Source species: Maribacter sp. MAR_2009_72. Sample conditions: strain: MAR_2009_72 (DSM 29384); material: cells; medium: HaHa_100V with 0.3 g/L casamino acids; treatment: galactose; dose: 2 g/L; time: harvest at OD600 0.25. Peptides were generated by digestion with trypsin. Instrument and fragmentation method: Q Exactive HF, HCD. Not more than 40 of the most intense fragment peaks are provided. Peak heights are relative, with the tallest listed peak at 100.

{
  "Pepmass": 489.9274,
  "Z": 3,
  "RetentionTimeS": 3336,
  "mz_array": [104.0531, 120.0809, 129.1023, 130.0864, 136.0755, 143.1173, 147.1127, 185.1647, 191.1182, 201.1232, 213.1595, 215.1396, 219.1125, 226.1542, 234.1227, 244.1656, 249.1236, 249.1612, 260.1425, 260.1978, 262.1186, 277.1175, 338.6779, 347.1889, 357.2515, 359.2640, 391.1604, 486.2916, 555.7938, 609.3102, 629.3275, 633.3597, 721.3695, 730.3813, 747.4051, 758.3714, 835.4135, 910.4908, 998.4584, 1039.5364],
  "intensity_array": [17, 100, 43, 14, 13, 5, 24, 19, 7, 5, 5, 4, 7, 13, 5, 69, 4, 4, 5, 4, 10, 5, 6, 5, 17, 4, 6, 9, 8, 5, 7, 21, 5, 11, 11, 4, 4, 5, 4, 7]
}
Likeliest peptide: MKLSNFNFELPK
Est. probability: 0.99
Theoretical neutral mass: 1466.7592 Da
Precursor error: +0.8 ppm
Share of listed intensity explained: 76%
Bond coverage: 7 of 11
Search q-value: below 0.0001
Residues the ladder does not order: M1-K2, L3-F6
Ion assignments: imm M at 104.0531, imm F at 120.0809, y1-H2O at 129.1023, y1-NH3 at 130.0864, y1 at 147.1127, internal LS at 201.1232, y2-H2O at 226.1542, internal NF-CO at 234.1227, y2 at 244.1656, internal FE-CO at 249.1236, b2 at 260.1425, internal NF at 262.1186, internal FE at 277.1175, y3 at 357.2515, internal NFE at 391.1604, y4 at 486.2916, y5 at 633.3597, b6 at 721.3695, y6-NH3 at 730.3813, y6 at 747.4051, b7 at 835.4135